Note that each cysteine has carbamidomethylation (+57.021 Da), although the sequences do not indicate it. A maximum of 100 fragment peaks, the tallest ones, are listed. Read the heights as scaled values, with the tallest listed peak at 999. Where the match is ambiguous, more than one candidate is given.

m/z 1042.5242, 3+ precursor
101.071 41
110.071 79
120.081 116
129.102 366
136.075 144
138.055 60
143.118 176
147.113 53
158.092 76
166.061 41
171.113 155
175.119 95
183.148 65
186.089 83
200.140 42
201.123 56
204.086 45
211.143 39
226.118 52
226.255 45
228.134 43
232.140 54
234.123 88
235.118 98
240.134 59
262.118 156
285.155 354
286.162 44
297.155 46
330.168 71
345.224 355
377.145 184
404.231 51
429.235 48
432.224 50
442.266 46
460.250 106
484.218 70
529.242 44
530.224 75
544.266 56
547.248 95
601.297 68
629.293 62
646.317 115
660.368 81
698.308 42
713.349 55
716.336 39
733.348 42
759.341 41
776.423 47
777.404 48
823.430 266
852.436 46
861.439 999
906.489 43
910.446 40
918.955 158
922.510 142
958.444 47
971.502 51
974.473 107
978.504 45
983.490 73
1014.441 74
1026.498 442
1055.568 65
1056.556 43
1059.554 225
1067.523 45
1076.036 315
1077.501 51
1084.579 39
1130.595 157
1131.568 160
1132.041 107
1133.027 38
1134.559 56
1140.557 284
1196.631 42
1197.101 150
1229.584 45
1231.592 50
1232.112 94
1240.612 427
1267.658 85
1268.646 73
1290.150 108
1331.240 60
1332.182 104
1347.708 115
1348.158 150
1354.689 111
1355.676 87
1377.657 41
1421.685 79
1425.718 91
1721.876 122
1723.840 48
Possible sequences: {"GLNFDVSLEVSQDPAQASHAHVYTVDLGR": "90%"}
Modified residues: none
Chemical formula: C136H209N39O46
Share of listed intensity explained: 73%
Backbone bonds with an ion: 24 of 28
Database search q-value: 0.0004
Peak labels: 861.439 is y16^2 | 1026.498 is y19^2 | 1240.612 is y23^2 | 345.224 is y3 | 285.155 is b3 | 1076.036 is y20^2 | 1140.557 is y21^2 | 823.430 is y7 | 1059.554 is y9 | 377.145 is NFD internal | 143.118 is a2 | 1131.568 is y21-H2O^2 | 918.955 is y17^2 | 1130.595 is y10 | 262.118 is NF internal | 171.113 is b2 | 1197.101 is y22^2 | 136.075 is Y immonium | 922.510 is y8 | 1721.876 is y16 | 120.081 is F immonium | 646.317 is b6 | 1354.689 is y12 | 1290.150 is y24^2 | 974.473 is y18-NH3^2 | 1132.041 is y21-NH3^2 | 460.250 is y4 | 175.119 is y1 | 547.248 is b5 | 1232.112 is y23-NH3^2 | 1425.718 is y13 | 234.123 is NF-CO internal | 1267.658 is y11 | 660.368 is y6 | 110.071 is H immonium | 158.092 is y1-NH3 | 530.224 is b5-NH3 | 330.168 is SLE internal | 629.293 is b6-NH3 | 201.123 is SL internal | 232.140 is y2 | 404.231 is a4 | 432.224 is b4 | 1231.592 is y23-H2O^2 | 429.235 is VSLE internal | 777.404 is y14^2 | 958.444 is b9-NH3 | 297.155 is PAQ internal | 852.436 is y16-H2O^2 | 1067.523 is y20-NH3^2 | 529.242 is b5-H2O | 228.134 is LN internal | 733.348 is b7 | 200.140 is LN-CO internal | 101.071 is Q immonium | 910.446 is y17-NH3^2 | 716.336 is b7-NH3

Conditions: Proteins were cut into peptides with trypsin. Note that the instrument was Orbitrap Exploris 480.